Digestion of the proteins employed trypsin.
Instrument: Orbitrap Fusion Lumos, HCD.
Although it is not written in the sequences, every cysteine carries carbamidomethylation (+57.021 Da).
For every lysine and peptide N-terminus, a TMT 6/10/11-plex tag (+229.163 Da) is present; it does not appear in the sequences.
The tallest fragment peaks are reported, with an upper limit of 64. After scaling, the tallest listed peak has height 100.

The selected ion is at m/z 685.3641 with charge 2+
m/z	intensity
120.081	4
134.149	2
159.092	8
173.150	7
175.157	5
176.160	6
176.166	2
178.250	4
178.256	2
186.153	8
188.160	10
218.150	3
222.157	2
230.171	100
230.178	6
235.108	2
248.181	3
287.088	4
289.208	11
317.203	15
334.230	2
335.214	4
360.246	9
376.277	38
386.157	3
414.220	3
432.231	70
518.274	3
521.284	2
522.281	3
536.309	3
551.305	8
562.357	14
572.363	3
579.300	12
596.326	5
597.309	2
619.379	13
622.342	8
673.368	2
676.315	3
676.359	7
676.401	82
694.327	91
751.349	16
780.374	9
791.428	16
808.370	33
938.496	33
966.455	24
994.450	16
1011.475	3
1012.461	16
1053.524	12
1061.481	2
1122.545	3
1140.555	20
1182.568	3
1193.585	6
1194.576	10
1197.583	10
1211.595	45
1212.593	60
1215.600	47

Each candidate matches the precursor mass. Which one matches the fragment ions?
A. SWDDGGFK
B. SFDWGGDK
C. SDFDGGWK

Choice C, SDFDGGWK.

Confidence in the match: 99%
Fragment matches:
  120.081 immonium F
  159.092 immonium W
  230.171 tag ion
  289.208 a1
  317.203 b1
  376.277 y1
  414.220 b2-H2O
  432.231 b2
  551.305 a3
  562.357 y2
  579.300 b3
  619.379 y3
  676.315 b4-H2O
  676.359 prec-H2O++
  676.401 y4
  694.327 b4
  751.349 b5
  780.374 a6
  791.428 y5
  808.370 b6
  938.496 y6
  966.455 a7
  994.450 b7
  1053.524 y7